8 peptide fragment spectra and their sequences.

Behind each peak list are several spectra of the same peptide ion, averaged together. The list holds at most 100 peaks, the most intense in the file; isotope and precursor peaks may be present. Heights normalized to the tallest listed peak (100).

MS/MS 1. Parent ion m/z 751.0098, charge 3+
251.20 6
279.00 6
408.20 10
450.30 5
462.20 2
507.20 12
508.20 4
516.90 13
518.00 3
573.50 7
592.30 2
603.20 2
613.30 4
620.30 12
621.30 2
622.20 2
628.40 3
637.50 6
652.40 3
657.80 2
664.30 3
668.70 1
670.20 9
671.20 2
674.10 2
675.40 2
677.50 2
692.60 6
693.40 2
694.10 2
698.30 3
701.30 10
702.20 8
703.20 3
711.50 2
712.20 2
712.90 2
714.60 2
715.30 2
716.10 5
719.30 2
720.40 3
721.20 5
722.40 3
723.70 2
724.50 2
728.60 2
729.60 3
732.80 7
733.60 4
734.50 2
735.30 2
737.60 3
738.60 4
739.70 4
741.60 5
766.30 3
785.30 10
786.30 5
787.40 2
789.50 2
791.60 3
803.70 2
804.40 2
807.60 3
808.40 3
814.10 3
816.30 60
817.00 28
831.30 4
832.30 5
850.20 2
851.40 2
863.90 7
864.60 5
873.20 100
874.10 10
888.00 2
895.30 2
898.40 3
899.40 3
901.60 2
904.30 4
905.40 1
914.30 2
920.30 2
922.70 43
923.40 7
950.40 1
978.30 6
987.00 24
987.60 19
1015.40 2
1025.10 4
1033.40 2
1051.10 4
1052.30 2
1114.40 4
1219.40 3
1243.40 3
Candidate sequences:
1. DYEVITEQQIHQDDFGEGK - 0.99
Peak labels:
873.20  y15^2
816.30  y14^2
922.70  y16^2
987.00  y17^2
516.90  y9^2
507.20  b4
620.30  b5
701.30  y12^2
408.20  b3
670.20  b11-18^2 or b11-17^2
279.00  b2
721.20  b6
508.20  b4 isotope
621.30  b5 isotope
895.30  y8

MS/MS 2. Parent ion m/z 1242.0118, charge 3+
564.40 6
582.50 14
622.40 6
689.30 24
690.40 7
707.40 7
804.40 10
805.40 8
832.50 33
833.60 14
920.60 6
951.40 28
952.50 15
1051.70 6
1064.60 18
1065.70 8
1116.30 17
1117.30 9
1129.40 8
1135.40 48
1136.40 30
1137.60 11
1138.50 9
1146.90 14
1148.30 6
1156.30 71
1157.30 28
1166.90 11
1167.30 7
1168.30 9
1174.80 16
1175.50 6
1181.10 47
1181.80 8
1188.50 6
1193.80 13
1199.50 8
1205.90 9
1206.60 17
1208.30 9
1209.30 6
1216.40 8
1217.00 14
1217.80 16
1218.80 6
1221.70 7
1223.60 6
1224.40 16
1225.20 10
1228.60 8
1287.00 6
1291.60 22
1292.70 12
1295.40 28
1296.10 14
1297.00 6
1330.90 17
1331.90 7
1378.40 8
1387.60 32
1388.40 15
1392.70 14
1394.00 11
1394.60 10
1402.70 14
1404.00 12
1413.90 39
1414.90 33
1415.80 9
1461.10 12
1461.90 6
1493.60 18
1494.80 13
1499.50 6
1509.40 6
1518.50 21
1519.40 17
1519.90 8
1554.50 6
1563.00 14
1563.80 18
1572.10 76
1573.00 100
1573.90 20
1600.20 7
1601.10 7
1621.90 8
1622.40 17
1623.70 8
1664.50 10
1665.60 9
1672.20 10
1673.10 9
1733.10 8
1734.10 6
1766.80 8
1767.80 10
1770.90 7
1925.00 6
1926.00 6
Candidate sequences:
1. GKPVTVPLKPLIAVPTTSGTGSETTGVAIFDYEHLK - 0.99
Peak labels:
1572.10  y30^2
1156.30  y22^2
1135.40  y9
1413.90  b14
1414.90  b14 isotope
1387.60  b29^2
1136.40  y9 isotope
1295.40  b27^2
951.40  y7
689.30  y5
1291.60  y11
1518.50  b31^2
1064.60  y8
1493.60  y13
1116.30  b23^2
1330.90  b28^2
952.50  y7 isotope
1563.00  y30-18^2
1217.00  b25^2 or y35-18^3
1402.70  y27^2
582.50  b6
1392.70  y12
1461.10  b30^2
1292.70  y11 isotope
1166.90  b24^2
804.40  y6
1664.50  b33^2
1767.80  y16 isotope
1672.20  y32^2
1208.30  b25-18^2
1205.90  y23^2
1733.10  b34^2
1766.80  y16
1378.40  b29-18^2
1065.70  y8 isotope
707.40  b14^2
690.40  y5 isotope
1926.00  y18 isotope
1925.00  y18
564.40  b6-18
622.40  b12^2
1051.70  b22^2
1509.40  b31-18^2
920.60  b9

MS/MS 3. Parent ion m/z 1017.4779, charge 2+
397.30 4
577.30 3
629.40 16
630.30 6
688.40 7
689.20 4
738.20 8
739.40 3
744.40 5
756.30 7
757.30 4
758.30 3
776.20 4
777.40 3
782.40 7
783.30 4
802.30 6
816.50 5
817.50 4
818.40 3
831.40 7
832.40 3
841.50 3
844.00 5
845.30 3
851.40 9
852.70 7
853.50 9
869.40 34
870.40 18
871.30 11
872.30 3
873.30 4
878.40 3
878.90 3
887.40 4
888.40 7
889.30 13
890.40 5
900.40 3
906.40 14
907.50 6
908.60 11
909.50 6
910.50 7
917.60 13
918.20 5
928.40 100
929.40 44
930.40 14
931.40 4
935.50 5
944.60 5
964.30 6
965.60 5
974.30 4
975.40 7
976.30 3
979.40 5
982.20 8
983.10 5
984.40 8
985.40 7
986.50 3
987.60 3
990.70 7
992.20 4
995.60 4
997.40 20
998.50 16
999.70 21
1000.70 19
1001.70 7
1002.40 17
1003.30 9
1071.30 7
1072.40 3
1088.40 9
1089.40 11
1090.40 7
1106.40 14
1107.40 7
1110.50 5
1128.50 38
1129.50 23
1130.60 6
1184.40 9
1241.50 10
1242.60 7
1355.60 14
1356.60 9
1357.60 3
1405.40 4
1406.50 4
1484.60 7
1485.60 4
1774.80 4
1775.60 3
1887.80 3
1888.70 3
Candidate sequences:
1. AEEGYENLLSPSDMTHIK - 0.99
Peak labels:
928.40  y8
929.40  y8 isotope
1128.50  y10
1129.50  y10 isotope
997.40  y9-18
1002.40  b9-17
629.40  y5
1106.40  b10
1355.60  y12
906.40  b8
917.60  y16^2
889.30  b8-17
1089.40  b10-17
908.60  y16-18^2
1241.50  y11
1356.60  y12 isotope
1003.30  b9-17 isotope
1088.40  b10-18
888.40  b8-18
1090.40  b10-17 isotope
1484.60  y13
1107.40  b10 isotope
831.40  y7
1242.60  y11 isotope
907.50  b8 isotope
630.30  y5 isotope
890.40  b8-17 isotope
1110.50  y10-18
744.40  y6
776.20  b7-17
1774.80  b16
1485.60  y13 isotope
397.30  y3
1405.40  b13
1406.50  b13 isotope
878.40  a8
832.40  y7 isotope
1888.70  b17 isotope
1887.80  b17

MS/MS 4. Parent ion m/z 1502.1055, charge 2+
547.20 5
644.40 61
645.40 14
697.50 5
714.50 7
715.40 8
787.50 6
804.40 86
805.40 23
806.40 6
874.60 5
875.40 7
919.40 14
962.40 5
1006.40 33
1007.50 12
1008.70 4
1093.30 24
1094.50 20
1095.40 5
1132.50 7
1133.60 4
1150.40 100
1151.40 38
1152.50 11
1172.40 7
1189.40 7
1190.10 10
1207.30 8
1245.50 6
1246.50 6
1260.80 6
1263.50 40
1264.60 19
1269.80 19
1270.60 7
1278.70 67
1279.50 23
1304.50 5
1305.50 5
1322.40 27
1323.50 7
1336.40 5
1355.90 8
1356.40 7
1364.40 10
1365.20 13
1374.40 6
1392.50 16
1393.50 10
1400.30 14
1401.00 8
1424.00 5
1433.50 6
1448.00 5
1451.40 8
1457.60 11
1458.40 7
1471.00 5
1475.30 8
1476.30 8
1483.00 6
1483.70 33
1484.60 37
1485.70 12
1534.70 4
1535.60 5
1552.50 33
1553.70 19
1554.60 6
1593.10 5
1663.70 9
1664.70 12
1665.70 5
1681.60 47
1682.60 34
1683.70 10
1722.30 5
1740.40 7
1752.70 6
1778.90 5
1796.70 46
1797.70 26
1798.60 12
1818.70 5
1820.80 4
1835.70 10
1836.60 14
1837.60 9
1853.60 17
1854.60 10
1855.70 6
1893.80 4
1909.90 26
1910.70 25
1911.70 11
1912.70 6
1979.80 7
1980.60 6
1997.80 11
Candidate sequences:
1. GFAGDGNLC(cam)SDIDEC(cam)ELGSSDC(cam)PPTSSR - 0.99
Peak labels:
1150.40  y11
804.40  y7
1278.70  y23^2
644.40  y6
1681.60  y15
1796.70  y16
1263.50  y12
1151.40  y11 isotope
1682.60  y15 isotope
1552.50  y14
1006.40  y9
1322.40  b13
1909.90  y17
1797.70  y16 isotope
1093.30  y10
805.40  y7 isotope
1553.70  y14 isotope
1264.60  y12 isotope
1853.60  b17
1392.50  y13
1836.60  b17-17
1400.30  y26^2
645.40  y6 isotope
919.40  y8
1007.50  y9 isotope
1997.80  b19
1393.50  y13 isotope
1364.40  y25^2
1835.70  b17-18
1854.60  b17 isotope
1663.70  y15-18
1837.60  b17-17 isotope
1451.40  b14
715.40  b8-17
1207.30  b12
1132.50  y11-18
1323.50  b13 isotope
1740.40  b16
1189.40  b12-18
875.40  b9-17
1979.80  b19-18
1245.50  y12-18
1433.50  b14-18
1374.40  y13-18
1535.60  y14-17
1304.50  b13-18
547.20  y5
962.40  b10-17
1534.70  y14-18
1893.80  b18-17
1133.60  y11-18 isotope

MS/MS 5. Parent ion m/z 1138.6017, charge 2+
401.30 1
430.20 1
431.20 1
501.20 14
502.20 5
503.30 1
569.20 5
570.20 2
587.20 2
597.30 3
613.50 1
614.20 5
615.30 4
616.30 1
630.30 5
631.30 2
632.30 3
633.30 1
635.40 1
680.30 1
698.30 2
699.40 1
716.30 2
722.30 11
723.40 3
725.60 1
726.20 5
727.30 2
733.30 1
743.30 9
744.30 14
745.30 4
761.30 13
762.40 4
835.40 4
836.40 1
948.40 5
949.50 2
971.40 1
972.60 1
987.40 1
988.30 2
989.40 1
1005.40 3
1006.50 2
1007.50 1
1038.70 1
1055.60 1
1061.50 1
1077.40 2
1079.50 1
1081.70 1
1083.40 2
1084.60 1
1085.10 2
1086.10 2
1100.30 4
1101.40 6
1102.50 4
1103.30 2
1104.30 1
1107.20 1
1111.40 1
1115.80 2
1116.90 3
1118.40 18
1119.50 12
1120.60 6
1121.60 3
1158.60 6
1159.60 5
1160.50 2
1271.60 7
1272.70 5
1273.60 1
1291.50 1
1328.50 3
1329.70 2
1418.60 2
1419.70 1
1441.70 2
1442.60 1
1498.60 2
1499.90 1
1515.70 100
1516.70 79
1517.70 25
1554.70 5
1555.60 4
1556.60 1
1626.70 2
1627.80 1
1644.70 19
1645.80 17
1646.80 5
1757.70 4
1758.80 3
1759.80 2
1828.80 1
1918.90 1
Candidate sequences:
1. EGFNALEPFLPILISNYNPK - 0.99
Peak labels:
1515.70  y13
1516.70  y13 isotope
1644.70  y14
1118.40  b10
1645.80  y14 isotope
501.20  b5-18
744.30  b7-17
761.30  b7
1119.50  b10 isotope
722.30  y6
743.30  b7-18
1271.60  y11
1101.40  b10-17
1158.60  y10
1554.70  b14
614.20  b6-18
1272.70  y11 isotope
948.40  y8
1159.60  y10 isotope
762.40  b7 isotope
1102.50  b10-17 isotope
745.30  b7-17 isotope
1100.30  b10-18
835.40  y7
1555.60  b14 isotope
723.40  y6 isotope
632.30  b6
1328.50  b12
1005.40  b9
949.50  y8 isotope
1329.70  b12 isotope
1006.50  b9 isotope
836.40  y7 isotope
633.30  b6 isotope

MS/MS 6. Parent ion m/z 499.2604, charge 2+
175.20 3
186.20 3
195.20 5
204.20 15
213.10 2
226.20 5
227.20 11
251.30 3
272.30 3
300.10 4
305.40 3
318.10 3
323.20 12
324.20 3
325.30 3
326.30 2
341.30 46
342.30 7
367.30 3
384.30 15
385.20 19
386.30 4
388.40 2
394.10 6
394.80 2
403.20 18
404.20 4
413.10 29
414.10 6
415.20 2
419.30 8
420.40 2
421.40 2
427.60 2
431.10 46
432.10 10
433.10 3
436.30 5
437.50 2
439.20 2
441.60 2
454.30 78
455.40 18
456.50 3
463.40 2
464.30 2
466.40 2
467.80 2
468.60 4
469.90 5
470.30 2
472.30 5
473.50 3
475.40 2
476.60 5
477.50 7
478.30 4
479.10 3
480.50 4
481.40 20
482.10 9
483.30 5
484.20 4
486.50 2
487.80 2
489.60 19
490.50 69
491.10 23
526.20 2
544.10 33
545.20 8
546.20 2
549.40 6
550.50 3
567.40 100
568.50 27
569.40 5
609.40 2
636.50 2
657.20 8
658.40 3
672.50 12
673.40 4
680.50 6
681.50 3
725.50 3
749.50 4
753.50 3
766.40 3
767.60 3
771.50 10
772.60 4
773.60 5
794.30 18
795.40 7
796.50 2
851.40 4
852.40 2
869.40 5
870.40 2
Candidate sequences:
1. C(pyrocam)SSILLHGK - 0.99
Peak labels:
567.40  y5
454.30  y4
490.50  precursor-18^2
341.30  y3
431.10  b4
544.10  b5
413.10  b4-18
568.50  y5 isotope
794.30  b7
455.40  y4 isotope
204.20  y2
384.30  y7^2
323.20  y3-18
432.10  b4 isotope
657.20  b6
545.20  b5 isotope
795.40  b7 isotope
680.50  y6
414.10  b4-18 isotope
300.10  b3-18
851.40  b8
749.50  y7-18
318.10  b3
681.50  y6 isotope
213.10  b2-18
852.40  b8 isotope
526.20  b5-18

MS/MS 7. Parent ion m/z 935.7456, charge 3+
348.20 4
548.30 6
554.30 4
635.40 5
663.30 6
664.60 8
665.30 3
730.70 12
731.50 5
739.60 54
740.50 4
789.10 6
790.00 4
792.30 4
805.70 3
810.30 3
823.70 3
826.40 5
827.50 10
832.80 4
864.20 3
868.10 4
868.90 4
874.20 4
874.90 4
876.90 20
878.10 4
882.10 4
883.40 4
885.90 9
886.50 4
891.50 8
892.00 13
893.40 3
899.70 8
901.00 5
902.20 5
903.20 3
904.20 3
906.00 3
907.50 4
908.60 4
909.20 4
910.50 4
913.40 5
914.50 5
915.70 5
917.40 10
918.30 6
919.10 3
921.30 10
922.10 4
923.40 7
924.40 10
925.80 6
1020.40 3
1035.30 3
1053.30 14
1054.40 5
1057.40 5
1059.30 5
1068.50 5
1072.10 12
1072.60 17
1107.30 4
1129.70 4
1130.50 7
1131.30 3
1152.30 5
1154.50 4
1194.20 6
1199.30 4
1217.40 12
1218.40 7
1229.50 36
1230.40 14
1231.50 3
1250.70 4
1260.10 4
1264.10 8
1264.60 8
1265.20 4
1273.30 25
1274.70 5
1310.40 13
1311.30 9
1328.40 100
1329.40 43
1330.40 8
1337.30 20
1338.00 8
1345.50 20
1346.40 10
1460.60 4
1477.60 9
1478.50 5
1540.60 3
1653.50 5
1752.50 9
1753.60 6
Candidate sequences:
1. APLATGEDDDDEVPDLVENFDEASKN - 0.90
Peak labels:
1328.40  b13
739.60  y13^2
1329.40  b13 isotope
1229.50  b23^2 or b12
1273.30  b24^2
876.90  b17^2
1337.30  b25^2
1053.30  y9
1072.10  b20^2
730.70  y13-17^2 or y13-18^2
924.40  y8
827.50  b16^2
1477.60  y13
1752.50  b17
1264.10  b24-18^2
664.60  b13^2
548.30  y5
663.30  y6
1753.60  b17 isotope
1054.40  y9 isotope
1152.30  y10
1653.50  b16
1478.50  y13 isotope
792.30  y7-18
348.20  y3
1035.30  y9-18
1540.60  b15
810.30  y7

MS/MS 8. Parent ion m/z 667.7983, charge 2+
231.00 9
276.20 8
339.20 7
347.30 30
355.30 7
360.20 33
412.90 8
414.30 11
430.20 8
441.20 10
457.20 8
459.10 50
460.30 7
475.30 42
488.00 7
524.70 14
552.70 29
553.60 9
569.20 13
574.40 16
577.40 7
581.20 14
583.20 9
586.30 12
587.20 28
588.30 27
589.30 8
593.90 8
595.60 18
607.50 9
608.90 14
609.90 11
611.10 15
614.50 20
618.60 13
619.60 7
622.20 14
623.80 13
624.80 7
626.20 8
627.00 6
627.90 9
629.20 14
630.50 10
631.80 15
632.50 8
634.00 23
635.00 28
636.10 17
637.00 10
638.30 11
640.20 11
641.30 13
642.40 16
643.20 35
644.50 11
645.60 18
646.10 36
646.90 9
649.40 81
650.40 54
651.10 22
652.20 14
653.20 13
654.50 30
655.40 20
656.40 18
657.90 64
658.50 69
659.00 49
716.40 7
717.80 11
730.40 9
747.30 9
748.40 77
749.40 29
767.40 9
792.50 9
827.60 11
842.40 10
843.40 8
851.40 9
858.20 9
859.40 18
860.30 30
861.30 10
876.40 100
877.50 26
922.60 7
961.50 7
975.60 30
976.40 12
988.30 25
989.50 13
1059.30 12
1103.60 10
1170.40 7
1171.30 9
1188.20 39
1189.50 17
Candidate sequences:
1. DDEVQC(cam)IQAEK - 0.99
Peak labels:
876.40  y7
748.40  y6
658.50  precursor-18^2
459.10  b4
475.30  y4
360.20  b3
860.30  b7
975.60  y8
347.30  y3
749.40  y6 isotope
587.20  b5
877.50  y7 isotope
988.30  b8
859.40  y7-17
569.20  b5-18
976.40  y8 isotope
1059.30  b9
441.20  b4-18
861.30  b7 isotope
842.40  b7-18
747.30  b6
231.00  b2
457.20  y4-18
276.20  y2
460.30  b4 isotope
1170.40  b10-18

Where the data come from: The biological source of the sample is Rattus norvegicus. Fragmentation used: CID. Fragment masses are of low resolution, good to about 0.5 m/z.